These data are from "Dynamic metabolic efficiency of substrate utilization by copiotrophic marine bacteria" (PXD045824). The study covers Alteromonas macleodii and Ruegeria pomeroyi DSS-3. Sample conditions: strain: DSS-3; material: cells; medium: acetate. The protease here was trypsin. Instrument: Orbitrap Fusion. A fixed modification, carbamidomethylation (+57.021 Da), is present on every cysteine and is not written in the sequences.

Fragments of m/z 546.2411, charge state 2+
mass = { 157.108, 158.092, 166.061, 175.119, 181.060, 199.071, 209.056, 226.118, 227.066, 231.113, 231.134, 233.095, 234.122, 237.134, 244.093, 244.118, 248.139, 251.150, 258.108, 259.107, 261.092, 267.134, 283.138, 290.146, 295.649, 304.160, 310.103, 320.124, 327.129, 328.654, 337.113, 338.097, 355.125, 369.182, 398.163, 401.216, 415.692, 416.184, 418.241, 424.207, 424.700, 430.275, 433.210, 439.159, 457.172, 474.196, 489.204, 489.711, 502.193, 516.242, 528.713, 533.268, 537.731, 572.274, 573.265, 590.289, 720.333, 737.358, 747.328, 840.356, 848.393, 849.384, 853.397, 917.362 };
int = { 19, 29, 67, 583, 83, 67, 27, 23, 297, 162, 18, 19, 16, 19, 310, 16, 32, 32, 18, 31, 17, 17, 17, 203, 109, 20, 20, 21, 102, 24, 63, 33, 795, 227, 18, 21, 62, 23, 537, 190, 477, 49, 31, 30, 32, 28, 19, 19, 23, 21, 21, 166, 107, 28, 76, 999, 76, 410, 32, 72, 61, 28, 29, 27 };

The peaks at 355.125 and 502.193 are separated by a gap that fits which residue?
Observed difference: 147.068. Matching residue: phenylalanine (F). Residue mass: 147.068.

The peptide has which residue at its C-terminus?
That is arginine (R).

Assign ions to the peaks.
* 175.119 = y1
* 290.146 = y2
* 418.241 = y3
* 533.268 = y4
* 267.134 = y4^2
* 590.289 = y5
* 295.649 = y5^2
* 737.358 = y6
* 369.182 = y6^2
* 433.210 = y7^2
* 227.066 = b2
* 355.125 = b3
* 502.193 = b4
* 917.362 = b8
* 157.108 = y1-H2O
* 158.092 = y1-NH3
* 401.216 = y3-NH3
* 516.242 = y4-NH3
* 572.274 = y5-H2O
* 573.265 = y5-NH3
* 720.333 = y6-NH3
* 848.393 = y7-NH3
* 424.207 = y7-H2O^2
* 424.700 = y7-NH3^2
* 209.056 = b2-H2O
* 337.113 = b3-H2O
* 338.097 = b3-NH3
* 199.071 = a2
* 327.129 = a3
* 474.196 = a4
* 537.731 = parent-NH3^2
* 244.093 = int(DQ)
* 320.124 = int(FGD)

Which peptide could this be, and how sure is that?
(pyro)-QDQFGDKDR (high)

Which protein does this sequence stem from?
2-oxoglutarate dehydrogenase E1 component (sucA, Q5LXC7, Ruegeria pomeroyi), residues 374 to 382.

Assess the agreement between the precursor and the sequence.
The mass error is -0.3 ppm, as the calculated m/z is 546.2413.